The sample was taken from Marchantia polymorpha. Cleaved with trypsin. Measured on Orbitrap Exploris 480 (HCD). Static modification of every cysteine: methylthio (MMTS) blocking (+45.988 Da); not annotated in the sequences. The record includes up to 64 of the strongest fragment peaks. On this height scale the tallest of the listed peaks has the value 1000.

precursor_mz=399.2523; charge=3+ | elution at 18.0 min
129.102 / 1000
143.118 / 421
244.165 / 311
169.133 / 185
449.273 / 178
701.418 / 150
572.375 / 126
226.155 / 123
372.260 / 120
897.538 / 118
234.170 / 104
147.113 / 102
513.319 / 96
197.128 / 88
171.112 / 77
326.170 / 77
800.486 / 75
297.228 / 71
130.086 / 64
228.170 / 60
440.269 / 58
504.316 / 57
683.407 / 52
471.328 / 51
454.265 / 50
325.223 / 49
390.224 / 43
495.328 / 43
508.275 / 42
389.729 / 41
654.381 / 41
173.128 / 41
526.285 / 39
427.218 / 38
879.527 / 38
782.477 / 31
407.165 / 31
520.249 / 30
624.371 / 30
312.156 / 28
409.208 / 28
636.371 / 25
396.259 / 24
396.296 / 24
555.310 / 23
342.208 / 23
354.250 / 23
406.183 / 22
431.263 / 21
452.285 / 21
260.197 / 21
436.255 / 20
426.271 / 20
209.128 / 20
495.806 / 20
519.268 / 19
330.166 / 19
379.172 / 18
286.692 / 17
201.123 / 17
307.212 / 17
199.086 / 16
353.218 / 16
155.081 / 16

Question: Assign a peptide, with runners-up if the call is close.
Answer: AVKPVETVKPK (99%)

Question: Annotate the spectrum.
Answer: 129.102: y1-H2O, 143.118: a2, 244.165: y2, 169.133: int. PV-CO, 449.273: y8 2+, 701.418: y6, 572.375: y5, 226.155: y2-H2O, 372.260: y3, 897.538: y8, 147.113: y1, 513.319: y9 2+, 197.128: int. PV, 171.112: b2, 326.170: int. PVE, 800.486: y7, 130.086: y1-NH3, 228.170: int. VK, 440.269: y8-H2O 2+, 504.316: y9-H2O 2+, 683.407: y6-H2O, 471.328: y4, 454.265: int. KPVE, 325.223: int. VKP, 495.328: b5, 654.381: int. PVETVK, 173.128: int. TV-CO, 526.285: int. PVETV, 427.218: int. PVET, 879.527: y8-H2O, 782.477: y7-H2O, 624.371: b6, 312.156: int. VET-H2O, 396.259: b4, 342.208: y6-H2O 2+, 354.250: y3-H2O, 426.271: int. TVKP, 330.166: int. VET, 286.692: y5 2+, 201.123: int. TV